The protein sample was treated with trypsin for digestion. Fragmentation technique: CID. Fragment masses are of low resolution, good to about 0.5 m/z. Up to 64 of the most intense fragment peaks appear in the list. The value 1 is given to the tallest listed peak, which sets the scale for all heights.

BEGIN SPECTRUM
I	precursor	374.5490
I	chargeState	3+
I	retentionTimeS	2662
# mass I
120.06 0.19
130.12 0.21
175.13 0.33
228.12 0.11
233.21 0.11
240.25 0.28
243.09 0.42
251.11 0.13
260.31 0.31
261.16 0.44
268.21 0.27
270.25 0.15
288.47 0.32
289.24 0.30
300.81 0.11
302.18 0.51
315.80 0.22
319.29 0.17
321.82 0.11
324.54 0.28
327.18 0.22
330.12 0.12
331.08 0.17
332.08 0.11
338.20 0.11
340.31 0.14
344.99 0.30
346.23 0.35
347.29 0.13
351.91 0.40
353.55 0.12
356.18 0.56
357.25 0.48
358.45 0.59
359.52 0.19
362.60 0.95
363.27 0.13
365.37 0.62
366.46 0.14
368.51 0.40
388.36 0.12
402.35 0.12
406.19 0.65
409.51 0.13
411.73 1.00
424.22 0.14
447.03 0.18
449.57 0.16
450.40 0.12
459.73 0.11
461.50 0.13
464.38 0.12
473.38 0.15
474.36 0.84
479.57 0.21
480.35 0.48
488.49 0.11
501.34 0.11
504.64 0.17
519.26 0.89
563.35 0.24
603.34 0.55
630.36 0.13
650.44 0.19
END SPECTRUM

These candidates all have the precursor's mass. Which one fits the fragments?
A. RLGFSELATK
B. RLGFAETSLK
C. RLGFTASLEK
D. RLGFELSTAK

Best fit: D

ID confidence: 99%
Ions assigned:
* 120.06 = Imm-F
* 260.31 = y5 2+
* 270.25 = b2
* 302.18 = b5 2+
* 319.29 = y3
* 327.18 = b3
* 368.51 = prec-H2O 3+
* 402.35 = b7 2+
* 406.19 = y4
* 474.36 = b4
* 488.49 = b9 2+
* 519.26 = y5
* 603.34 = b5